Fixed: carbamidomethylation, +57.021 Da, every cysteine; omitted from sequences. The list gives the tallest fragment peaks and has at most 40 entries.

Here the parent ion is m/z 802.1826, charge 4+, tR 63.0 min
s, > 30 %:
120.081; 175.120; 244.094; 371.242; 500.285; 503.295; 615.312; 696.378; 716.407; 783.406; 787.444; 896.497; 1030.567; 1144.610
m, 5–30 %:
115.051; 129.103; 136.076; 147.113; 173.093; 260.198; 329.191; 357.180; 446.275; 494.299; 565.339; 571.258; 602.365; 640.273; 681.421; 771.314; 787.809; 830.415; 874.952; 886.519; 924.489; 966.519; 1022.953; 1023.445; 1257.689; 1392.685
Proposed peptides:
#1 GELCLSMASFLKGITAAVVINGSVANVGGTLR (prob. 90%)
Modifications: only the fixed ones | Calculated monoisotopic mass: 3204.6999 Da | Matched intensity: 43% | Bonds covered: 10 of 31 | Protein match: Acyl-coenzyme A thioesterase 1 (ACOT1, Q86TX2) | Protein positions: 235-266 | Protein's organism: Homo sapiens
Matched peaks:
115.05 int. GG
120.08 immonium F
173.09 int. TA
175.12 y1
371.24 y3-H2O
446.28 y4
503.30 y5
602.37 y6
716.41 y7
787.44 y8
886.52 y9
1030.57 y11
1144.61 y12
1257.69 y13

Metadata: Derived from Homo sapiens. Note that fragmentation was by HCD.